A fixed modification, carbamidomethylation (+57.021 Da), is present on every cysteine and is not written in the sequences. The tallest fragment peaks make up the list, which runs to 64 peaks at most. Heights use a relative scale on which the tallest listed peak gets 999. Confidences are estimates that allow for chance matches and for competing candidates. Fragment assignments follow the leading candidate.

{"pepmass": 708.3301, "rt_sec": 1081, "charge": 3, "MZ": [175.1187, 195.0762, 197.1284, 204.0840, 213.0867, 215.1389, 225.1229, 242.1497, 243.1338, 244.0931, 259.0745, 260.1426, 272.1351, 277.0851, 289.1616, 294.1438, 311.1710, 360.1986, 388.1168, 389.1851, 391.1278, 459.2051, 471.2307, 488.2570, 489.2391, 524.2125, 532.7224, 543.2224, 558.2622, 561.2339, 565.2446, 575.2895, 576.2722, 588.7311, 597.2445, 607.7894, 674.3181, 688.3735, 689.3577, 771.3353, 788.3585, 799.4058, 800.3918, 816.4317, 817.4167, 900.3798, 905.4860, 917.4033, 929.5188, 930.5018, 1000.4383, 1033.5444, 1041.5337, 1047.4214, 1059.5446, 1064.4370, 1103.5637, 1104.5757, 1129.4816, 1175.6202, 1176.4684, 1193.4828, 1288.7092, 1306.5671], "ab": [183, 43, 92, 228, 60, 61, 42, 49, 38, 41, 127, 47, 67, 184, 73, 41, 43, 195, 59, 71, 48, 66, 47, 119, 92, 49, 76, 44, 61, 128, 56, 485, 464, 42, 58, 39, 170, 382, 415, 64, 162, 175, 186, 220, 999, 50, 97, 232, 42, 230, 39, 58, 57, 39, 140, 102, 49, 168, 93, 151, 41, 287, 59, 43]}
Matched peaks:
175.1187	y1
289.1616	y2
360.1986	y3
488.2570	y4
575.2895	y5
688.3735	y6
817.4167	y7
930.5018	y8
1059.5446	y9
260.1426	b2
389.1851	b3
561.2339	b5
674.3181	b6
788.3585	b7
917.4033	b8
459.2051	b8++
1064.4370	b9
532.7224	b9++
1193.4828	b10
597.2445	b10++
1306.5671	b11
272.1351	y2-NH3
471.2307	y4-NH3
558.2622	y5-NH3
799.4058	y7-H2O
800.3918	y7-NH3
1041.5337	y9-H2O
543.2224	b5-H2O
771.3353	b7-NH3
900.3798	b8-NH3
1000.4383	b9-CH4SO
1047.4214	b9-NH3
524.2125	b9-NH3++
1129.4816	b10-CH4SO
588.7311	b10-NH3++
215.1389	int. EI-CO
225.1229	int. EI-H2O
243.1338	int. EI
244.0931	int. NE
259.0745	int. EM(+15.99)-H2O
277.0851	int. EM(+15.99)
391.1278	int. NEM(+15.99)
Putative peptide: KMEGDLNEM(+15.99)EIQ(+0.98)LSQANR (confidence 0.45); else KMEGDLNEM(+15.99)EIQLSQ(+0.98)ANR (confidence 0.45)
These differ only in where the modification sits.

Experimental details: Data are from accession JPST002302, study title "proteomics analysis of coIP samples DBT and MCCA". Material from Mus musculus was analysed. The sample: treatment: IgG control pull-down. The digestion used trypsin. Measured on Q Exactive (HCD).